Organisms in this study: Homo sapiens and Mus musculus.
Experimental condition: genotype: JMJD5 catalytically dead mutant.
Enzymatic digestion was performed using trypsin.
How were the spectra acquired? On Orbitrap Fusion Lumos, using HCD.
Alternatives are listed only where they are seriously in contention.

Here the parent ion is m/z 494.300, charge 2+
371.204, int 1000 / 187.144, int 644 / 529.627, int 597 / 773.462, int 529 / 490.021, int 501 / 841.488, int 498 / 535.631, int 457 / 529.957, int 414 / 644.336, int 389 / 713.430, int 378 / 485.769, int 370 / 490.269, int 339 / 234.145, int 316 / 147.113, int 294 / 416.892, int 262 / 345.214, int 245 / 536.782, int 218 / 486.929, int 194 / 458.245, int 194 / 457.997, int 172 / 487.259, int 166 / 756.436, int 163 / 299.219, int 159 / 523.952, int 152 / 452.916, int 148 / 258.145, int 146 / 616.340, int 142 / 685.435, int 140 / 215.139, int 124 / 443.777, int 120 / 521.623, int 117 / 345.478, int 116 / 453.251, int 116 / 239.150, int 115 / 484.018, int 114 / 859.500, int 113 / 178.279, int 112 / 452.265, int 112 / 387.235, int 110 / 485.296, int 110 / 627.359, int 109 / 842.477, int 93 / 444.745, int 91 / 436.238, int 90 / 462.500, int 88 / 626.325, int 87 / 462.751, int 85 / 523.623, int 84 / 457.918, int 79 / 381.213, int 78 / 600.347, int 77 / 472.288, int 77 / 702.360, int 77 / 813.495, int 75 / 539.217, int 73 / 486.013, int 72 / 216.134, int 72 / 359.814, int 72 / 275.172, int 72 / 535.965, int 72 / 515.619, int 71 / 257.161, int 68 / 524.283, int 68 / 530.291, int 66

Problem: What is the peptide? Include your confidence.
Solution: TLQRTLQK
Assignment confidence: 99%

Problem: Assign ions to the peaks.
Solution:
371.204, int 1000 unknown / 187.144, int 644 a2+ / 529.627, int 597 unknown / 773.462, int 529 y6+ / 490.021, int 501 unknown / 841.488, int 498 b7+ / 535.631, int 457 unknown / 529.957, int 414 unknown / 644.336, int 389 unknown / 713.430, int 378 b6+ / 485.769, int 370 unknown / 490.269, int 339 unknown / 234.145, int 316 unknown / 147.113, int 294 y1+ / 416.892, int 262 unknown / 345.214, int 245 unknown / 536.782, int 218 unknown / 486.929, int 194 unknown / 458.245, int 194 unknown / 457.997, int 172 unknown / 487.259, int 166 unknown / 756.436, int 163 y6-NH3+ / 299.219, int 159 unknown / 523.952, int 152 unknown / 452.916, int 148 unknown / 258.145, int 146 y2-NH3+ / 616.340, int 142 unknown / 685.435, int 140 a6+ / 215.139, int 124 b2+ / 443.777, int 120 y7++ / 521.623, int 117 unknown / 345.478, int 116 unknown / 453.251, int 116 unknown / 239.150, int 115 unknown / 484.018, int 114 unknown / 859.500, int 113 unknown / 178.279, int 112 unknown / 452.265, int 112 unknown / 387.235, int 110 y6++ / 485.296, int 110 precursor-H2O++ / 627.359, int 109 unknown / 842.477, int 93 unknown / 444.745, int 91 unknown / 436.238, int 90 unknown / 462.500, int 88 unknown / 626.325, int 87 unknown / 462.751, int 85 unknown / 523.623, int 84 unknown / 457.918, int 79 unknown / 381.213, int 78 unknown / 600.347, int 77 b5+ / 472.288, int 77 unknown / 702.360, int 77 unknown / 813.495, int 75 a7+ / 539.217, int 73 unknown / 486.013, int 72 unknown / 216.134, int 72 unknown / 359.814, int 72 unknown / 275.172, int 72 y2+ / 535.965, int 72 unknown / 515.619, int 71 unknown / 257.161, int 68 y2-H2O+ / 524.283, int 68 unknown / 530.291, int 66 unknown

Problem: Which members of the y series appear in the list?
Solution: y1, y2, y6 and y7.

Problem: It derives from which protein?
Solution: U4/U6 small nuclear ribonucleoprotein Prp31 (PRPF31, Q8WWY3, Homo sapiens), residues 423 to 430 (shared; other genes: 1).